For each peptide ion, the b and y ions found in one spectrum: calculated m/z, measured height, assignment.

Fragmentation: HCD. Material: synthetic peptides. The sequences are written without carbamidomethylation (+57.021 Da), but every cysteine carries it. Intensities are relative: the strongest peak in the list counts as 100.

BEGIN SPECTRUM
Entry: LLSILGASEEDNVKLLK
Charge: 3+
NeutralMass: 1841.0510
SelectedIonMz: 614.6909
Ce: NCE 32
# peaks
[147.113, 44%] <y1>;[227.175, 79%] <b2>;[260.197, 31%] <y2>;[314.207, 48%] <b3>;[357.747, 2%] <y6(2+)>;
[373.281, 23%] <y3>;[415.261, 1%] <y7(2+)>;[427.292, 11%] <b4>;[501.376, 20%] <y4>;[544.303, 6%] <y9(2+)>;
[587.819, 37%] <y10(2+)>;[600.444, 5%] <y5>;[623.338, 21%] <y11(2+)>;[651.849, 96%] <y12(2+)>;[708.391, 100%] <y13(2+)>;
[714.487, 10%] <y6>;[764.933, 13%] <y14(2+)>;[808.449, 59%] <y15(2+)>;[829.514, 18%] <y7>;[864.991, 10%] <y16(2+)>;
[958.557, 24%] <y8>;[1087.599, 17%] <y9>;[1128.578, 26%] <b11>;[1174.631, 32%] <y10>;[1245.668, 7%] <y11>;
[1302.690, 27%] <y12>;[1415.774, 6%] <y13>
END SPECTRUM

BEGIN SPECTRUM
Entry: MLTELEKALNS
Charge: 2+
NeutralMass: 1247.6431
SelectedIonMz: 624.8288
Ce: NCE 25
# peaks
[106.050, 6%] <y1>;[220.093, 49%] <y2>;[245.132, 86%] <b2>;[333.177, 5%] <y3>;[346.180, 26%] <b3>;
[387.721, 2%] <y7(2+)>;[404.214, 3%] <y4>;[423.225, 1%] <b7(2+)>;[458.744, 6%] <b8(2+)>;[475.222, 17%] <b4>;
[502.767, 22%] <y9(2+)>;[515.286, 6%] <b9(2+)>;[532.309, 20%] <y5>;[559.309, 5%] <y10(2+)>;[572.308, 14%] <b10(2+)>;
[588.306, 14%] <b5>;[661.352, 44%] <y6>;[717.349, 8%] <b6>;[774.436, 47%] <y7>;[845.444, 4%] <b7>;
[903.478, 31%] <y8>;[916.481, 21%] <b8>;[1004.526, 100%] <y9>;[1029.565, 41%] <b9>;[1117.610, 9%] <y10>;
[1143.608, 4%] <b10>
END SPECTRUM

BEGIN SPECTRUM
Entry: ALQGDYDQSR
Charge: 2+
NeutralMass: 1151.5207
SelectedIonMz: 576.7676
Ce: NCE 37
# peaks
[175.119, 25%] <y1>;[185.128, 37%] <b2>;[262.151, 25%] <y2>;[313.187, 5%] <b3>;[334.654, 3%] <y5(2+)>;
[390.210, 100%] <y3>;[505.237, 49%] <y4>;[668.300, 67%] <y5>;[783.327, 19%] <y6>;[840.348, 94%] <y7>;
[968.407, 28%] <y8>
END SPECTRUM

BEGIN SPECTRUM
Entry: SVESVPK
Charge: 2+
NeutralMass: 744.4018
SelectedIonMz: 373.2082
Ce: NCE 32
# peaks
[147.113, 22%] <y1>;[187.108, 15%] <b2>;[244.166, 100%] <y2>;[316.150, 2%] <b3>;[343.234, 4%] <y3>;
[430.266, 7%] <y4>;[559.309, 26%] <y5>
END SPECTRUM

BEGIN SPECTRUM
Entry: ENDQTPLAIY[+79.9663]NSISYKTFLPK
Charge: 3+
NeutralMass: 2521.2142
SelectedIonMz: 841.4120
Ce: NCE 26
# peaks
[147.113, 1%] <y1>;[244.093, 6%] <b2>;[244.166, 12%] <y2>;[357.250, 3%] <y3>;[359.120, 2%] <b3>;
[487.178, 2%] <b4>;[588.226, 9%] <b5>;[592.340, 1%] <y10(2+)>;[605.366, 1%] <y5>;[733.461, 2%] <y6>;
[770.876, 8%] <y12(2+)>;[827.418, 11%] <y13(2+)>;[862.937, 21%] <y14(2+)>;[896.524, 2%] <y7>;[919.479, 4%] <y15(2+)>;
[968.005, 100%] <y16(2+)>;[983.556, 4%] <y8>;[1018.529, 23%] <y17(2+)>;[1082.558, 2%] <y18(2+)>;[1140.072, 6%] <y19(2+)>;
[1183.672, 2%] <y10>;[1540.745, 1%] <y12>
END SPECTRUM

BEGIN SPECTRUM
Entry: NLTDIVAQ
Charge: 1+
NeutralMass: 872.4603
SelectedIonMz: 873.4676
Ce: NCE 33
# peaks
[147.076, 12%] <y1>;[218.114, 16%] <y2>;[228.134, 68%] <b2>;[329.182, 10%] <b3>;[444.209, 100%] <b4>;
[557.293, 43%] <b5>;[656.361, 16%] <b6>
END SPECTRUM

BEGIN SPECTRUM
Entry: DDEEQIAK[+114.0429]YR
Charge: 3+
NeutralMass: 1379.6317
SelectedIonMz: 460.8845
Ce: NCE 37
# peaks
[175.119, 33%] <y1>;[231.061, 32%] <b2>;[326.182, 4%] <y4(2+)>;[338.182, 51%] <y2>;[360.104, 18%] <b3>;
[489.146, 10%] <b4>;[580.320, 60%] <y3>;[617.205, 3%] <b5>;[651.357, 100%] <y4>;[764.441, 29%] <y5>;
[892.500, 9%] <y6>;[1021.543, 2%] <y7>
END SPECTRUM

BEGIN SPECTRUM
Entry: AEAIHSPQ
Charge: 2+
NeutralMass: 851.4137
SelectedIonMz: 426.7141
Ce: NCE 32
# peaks
[147.076, 24%] <y1>;[201.087, 100%] <b2>;[244.129, 84%] <y2>;[272.124, 16%] <b3>;[331.161, 37%] <y3>;
[468.220, 35%] <y4>;[581.304, 12%] <y5>;[609.299, 8%] <b6>;[652.341, 47%] <y6>;[781.384, 12%] <y7>
END SPECTRUM

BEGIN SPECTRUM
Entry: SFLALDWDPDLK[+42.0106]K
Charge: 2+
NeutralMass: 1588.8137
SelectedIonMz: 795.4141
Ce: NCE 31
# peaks
[147.113, 5%] <y1>;[235.108, 65%] <b2>;[317.218, 22%] <y2>;[348.192, 58%] <b3>;[419.229, 26%] <b4>;
[430.302, 15%] <y3>;[532.313, 4%] <b5>;[545.329, 4%] <y4>;[642.382, 100%] <y5>;[647.340, 3%] <b6>;
[757.409, 19%] <y6>;[833.419, 1%] <b7>;[943.488, 26%] <y7>;[1058.515, 42%] <y8>;[1171.599, 28%] <y9>;
[1242.636, 23%] <y10>;[1355.721, 5%] <y11>
END SPECTRUM

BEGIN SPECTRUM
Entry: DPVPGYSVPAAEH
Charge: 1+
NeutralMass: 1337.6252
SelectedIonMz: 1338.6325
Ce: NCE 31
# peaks
[156.077, 9%] <y1>;[213.087, 2%] <b2>;[285.119, 6%] <y2>;[312.155, 3%] <b3>;[356.156, 7%] <y3>;
[427.194, 3%] <y4>;[524.246, 100%] <y5>;[623.315, 8%] <y6>;[629.293, 3%] <b6>;[710.347, 6%] <y7>;
[716.325, 4%] <b7>;[815.393, 6%] <b8>;[873.410, 2%] <y8>;[930.432, 2%] <y9>;[1027.484, 38%] <y10>;
[1054.520, 1%] <b11>;[1126.553, 2%] <y11>;[1183.563, 2%] <b12>;[1223.605, 13%] <y12>
END SPECTRUM

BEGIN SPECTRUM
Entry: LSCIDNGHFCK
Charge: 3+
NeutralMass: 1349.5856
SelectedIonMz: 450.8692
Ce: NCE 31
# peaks
[147.113, 23%] <y1>;[201.123, 25%] <b2>;[296.139, 1%] <y4(2+)>;[307.143, 31%] <y2>;[324.650, 4%] <y5(2+)>;
[361.154, 7%] <b3>;[381.671, 11%] <y6(2+)>;[439.185, 24%] <y7(2+)>;[454.212, 33%] <y3>;[495.727, 29%] <y8(2+)>;
[575.742, 28%] <y9(2+)>;[591.271, 13%] <y4>;[619.258, 39%] <y10(2+)>;[648.292, 22%] <y5>;[762.335, 34%] <y6>;
[877.362, 100%] <y7>;[990.446, 52%] <y8>
END SPECTRUM

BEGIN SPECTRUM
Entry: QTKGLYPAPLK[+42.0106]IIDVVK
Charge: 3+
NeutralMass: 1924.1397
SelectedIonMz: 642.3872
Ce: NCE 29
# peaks
[147.113, 10%] <y1>;[246.181, 5%] <y2>;[345.250, 6%] <y3>;[394.719, 13%] <b7(2+)>;[428.779, 3%] <y7(2+)>;
[430.237, 5%] <b8(2+)>;[460.277, 10%] <y4>;[478.764, 4%] <b9(2+)>;[485.321, 3%] <y8(2+)>;[528.314, 4%] <b5>;
[533.847, 100%] <y9(2+)>;[573.361, 12%] <y5>;[617.892, 5%] <y11(2+)>;[620.358, 2%] <b11(2+)>;[686.445, 26%] <y6>;
[691.377, 16%] <b6>;[856.550, 27%] <y7>;[859.467, 18%] <b8>;[969.634, 12%] <y8>;[1066.687, 51%] <y9>;
[1069.604, 3%] <b10>;[1137.724, 3%] <y10>
END SPECTRUM

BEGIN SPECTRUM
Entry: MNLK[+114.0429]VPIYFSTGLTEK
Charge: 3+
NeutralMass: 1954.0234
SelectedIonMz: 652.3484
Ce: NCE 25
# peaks
[147.113, 5%] <y1>;[246.091, 31%] <b2>;[276.155, 2%] <y2>;[359.175, 11%] <b3>;[377.203, 6%] <y3>;
[399.221, 9%] <b6(2+)>;[455.763, 12%] <b7(2+)>;[490.287, 7%] <y4>;[537.294, 8%] <b8(2+)>;[547.309, 25%] <y5>;
[601.313, 10%] <b4>;[610.828, 7%] <b9(2+)>;[628.332, 46%] <y11(2+)>;[648.356, 34%] <y6>;[677.866, 8%] <y12(2+)>;
[700.381, 50%] <b5>;[735.388, 100%] <y7>;[797.434, 6%] <b6>;[798.935, 8%] <y13(2+)>;[855.477, 16%] <y14(2+)>;
[882.457, 89%] <y8>;[910.518, 44%] <b7>;[912.499, 10%] <y15(2+)>;[1045.520, 78%] <y9>;[1073.581, 23%] <b8>;
[1158.604, 9%] <y10>;[1220.650, 4%] <b9>;[1255.657, 29%] <y11>;[1354.725, 4%] <y12>
END SPECTRUM

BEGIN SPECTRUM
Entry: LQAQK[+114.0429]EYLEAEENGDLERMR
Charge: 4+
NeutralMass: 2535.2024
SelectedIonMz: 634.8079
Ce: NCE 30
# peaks
[175.119, 8%] <y1>;[231.634, 2%] <y3(2+)>;[242.150, 26%] <b2>;[313.187, 8%] <b3>;[352.697, 9%] <y5(2+)>;
[438.721, 3%] <y7(2+)>;[441.246, 4%] <b4>;[488.248, 4%] <b7(2+)>;[495.743, 11%] <y8(2+)>;[544.790, 2%] <b8(2+)>;
[560.264, 17%] <y9(2+)>;[624.786, 29%] <y10(2+)>;[660.304, 73%] <y11(2+)>;[699.329, 13%] <y16(3+)>;[704.387, 5%] <y5>;
[724.825, 100%] <y12(2+)>;[765.694, 19%] <y18(3+)>;[781.367, 51%] <y13(2+)>;[808.380, 3%] <y19(3+)>;[812.426, 8%] <b6>;
[862.899, 30%] <y14(2+)>;[927.420, 22%] <y15(2+)>;[975.489, 7%] <b7>;[1048.489, 17%] <y16(2+)>;[1088.573, 3%] <b8>
END SPECTRUM